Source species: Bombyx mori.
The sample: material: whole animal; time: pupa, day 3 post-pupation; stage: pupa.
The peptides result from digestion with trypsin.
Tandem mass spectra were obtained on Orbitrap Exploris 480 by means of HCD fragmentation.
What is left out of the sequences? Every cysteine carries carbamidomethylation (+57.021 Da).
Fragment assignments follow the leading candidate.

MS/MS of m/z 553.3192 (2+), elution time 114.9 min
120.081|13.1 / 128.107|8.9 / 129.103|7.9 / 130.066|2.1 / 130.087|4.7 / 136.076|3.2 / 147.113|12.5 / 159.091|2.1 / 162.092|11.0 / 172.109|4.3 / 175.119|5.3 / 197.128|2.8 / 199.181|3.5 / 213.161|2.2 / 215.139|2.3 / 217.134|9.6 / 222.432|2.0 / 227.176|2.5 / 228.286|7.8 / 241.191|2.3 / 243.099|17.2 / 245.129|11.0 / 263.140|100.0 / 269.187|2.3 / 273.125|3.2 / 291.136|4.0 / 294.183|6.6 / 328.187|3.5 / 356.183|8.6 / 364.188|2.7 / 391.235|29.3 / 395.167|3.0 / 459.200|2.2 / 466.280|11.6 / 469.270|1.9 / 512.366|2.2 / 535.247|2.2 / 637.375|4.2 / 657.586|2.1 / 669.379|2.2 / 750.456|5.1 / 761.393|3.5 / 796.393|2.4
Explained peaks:
- y1 +K, 147.113
- y2 +F, 294.183
- y3 +P, 391.235
- y5 +FV, 637.375
- y6 +L, 750.456
- b2 +(ac)-AE, 243.099
- b3 +L, 356.183
- b4 +L, 469.270
- y1-H2O, 129.103
- y1-NH3, 130.087
- a3, 328.187
- Imm-F, 120.081
Interpretation: (ac)-AELLFVPFK - 99%
Intensity explained: 34%
Cleavages seen: 6 of 8
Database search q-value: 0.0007
Taxon: Bombyx mori
Residues whose order the peaks leave open: A1-E2, F5-V6